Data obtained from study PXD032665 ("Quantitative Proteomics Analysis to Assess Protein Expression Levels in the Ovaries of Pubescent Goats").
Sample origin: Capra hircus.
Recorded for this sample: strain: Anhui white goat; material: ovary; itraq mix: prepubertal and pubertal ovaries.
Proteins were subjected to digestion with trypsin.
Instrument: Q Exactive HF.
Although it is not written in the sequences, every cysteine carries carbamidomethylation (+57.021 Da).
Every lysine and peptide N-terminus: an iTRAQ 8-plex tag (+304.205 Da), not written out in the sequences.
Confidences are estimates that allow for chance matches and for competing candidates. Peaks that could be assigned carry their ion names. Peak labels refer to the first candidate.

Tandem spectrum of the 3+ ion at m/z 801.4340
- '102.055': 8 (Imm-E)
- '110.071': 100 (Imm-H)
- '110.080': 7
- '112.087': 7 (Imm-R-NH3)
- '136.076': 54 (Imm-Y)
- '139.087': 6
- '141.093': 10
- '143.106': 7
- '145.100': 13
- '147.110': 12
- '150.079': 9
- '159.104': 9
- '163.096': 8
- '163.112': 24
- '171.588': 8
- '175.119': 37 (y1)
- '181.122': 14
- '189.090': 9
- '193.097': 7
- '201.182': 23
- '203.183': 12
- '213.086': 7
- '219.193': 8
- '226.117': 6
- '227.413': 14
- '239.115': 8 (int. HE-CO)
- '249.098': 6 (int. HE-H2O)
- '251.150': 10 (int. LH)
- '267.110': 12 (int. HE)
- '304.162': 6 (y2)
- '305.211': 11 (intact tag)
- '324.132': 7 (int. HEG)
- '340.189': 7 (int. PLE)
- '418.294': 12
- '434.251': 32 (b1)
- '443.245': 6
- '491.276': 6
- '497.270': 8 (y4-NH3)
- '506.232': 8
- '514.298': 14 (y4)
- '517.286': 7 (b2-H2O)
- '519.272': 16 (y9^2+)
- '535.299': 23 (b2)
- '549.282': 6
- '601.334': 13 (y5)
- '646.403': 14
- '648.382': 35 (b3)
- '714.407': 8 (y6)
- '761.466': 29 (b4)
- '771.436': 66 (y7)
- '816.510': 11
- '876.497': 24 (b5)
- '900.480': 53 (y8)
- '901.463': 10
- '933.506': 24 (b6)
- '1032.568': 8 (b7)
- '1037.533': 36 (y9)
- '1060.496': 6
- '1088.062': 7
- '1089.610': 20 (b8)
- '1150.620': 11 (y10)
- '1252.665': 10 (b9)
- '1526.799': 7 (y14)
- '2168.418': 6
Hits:
  ETLLN[Deamidated]GVGYLHEGLSPLER, 99%
Modified residues: deamidation on N5 | Precursor error: +0.2 ppm | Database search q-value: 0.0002 | Organism: Capra hircus | Observed mass: 2401.280 Da | Residues the ladder does not order: P16-L17